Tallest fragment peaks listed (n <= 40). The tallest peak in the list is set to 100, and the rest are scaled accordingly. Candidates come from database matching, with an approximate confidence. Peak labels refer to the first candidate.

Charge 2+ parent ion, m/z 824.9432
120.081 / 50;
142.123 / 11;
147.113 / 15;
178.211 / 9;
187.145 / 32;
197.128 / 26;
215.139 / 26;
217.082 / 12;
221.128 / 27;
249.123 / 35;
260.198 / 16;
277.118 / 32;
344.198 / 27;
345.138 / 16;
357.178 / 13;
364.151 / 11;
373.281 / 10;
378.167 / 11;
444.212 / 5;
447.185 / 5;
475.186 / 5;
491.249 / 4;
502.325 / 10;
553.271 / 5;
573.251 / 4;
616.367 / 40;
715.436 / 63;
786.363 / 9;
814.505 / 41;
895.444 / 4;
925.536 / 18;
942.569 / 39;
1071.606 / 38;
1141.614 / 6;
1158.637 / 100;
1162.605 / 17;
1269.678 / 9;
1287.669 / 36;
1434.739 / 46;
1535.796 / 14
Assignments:
- 147.113: y1 +K
- 260.198: y2 +L
- 373.281: y3 +L
- 502.325: y4 +E
- 616.367: y5 +N
- 715.436: y6 +V
- 814.505: y7 +V
- 942.569: y8 +Q
- 1071.606: y9 +E
- 1158.637: y10 +S
- 1287.669: y11 +E
- 1434.739: y12 +F
- 1535.796: y13 +T
- 215.139: b2 +IT
- 491.249: b4 +FE
- 925.536: y8-17
- 1141.614: y10-17
- 1269.678: y11-18
- 197.128: b2-18
- 344.198: b3-18
- 187.145: a2
- 217.082: int. ES
- 221.128: int. TF-28
- 249.123: int. TF
- 277.118: int. FE
- 345.138: int. SEQ
- 357.178: int. EQV
- 364.151: int. FES
- 378.167: int. TFE
- 444.212: int. SEQV
- 120.081: imm(F)
Sequence: ITFESEQVVNELLK, very strong
Modified residues: none | Calculated monoisotopic mass: 1647.8720 Da | Share of listed intensity explained: 92% | Observed mass: 1647.872 Da | Termini: one end was not made by the enzyme

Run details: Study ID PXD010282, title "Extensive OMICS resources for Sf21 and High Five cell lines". Species in the dataset: Spodoptera frugiperda and Trichoplusia ni. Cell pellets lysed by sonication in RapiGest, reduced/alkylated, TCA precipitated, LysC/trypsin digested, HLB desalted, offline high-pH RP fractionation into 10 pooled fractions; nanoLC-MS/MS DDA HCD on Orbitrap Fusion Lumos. Experimental condition: strain: High Five; material: cells; extract: tryptic peptides, high pH reversed-phase prefractionated; method: MaxQuant Andromeda peak list, HCD FTMS. The peptides come from proteins digested with trypsin. Charge deconvolution was applied to those fragments whose charge was readable.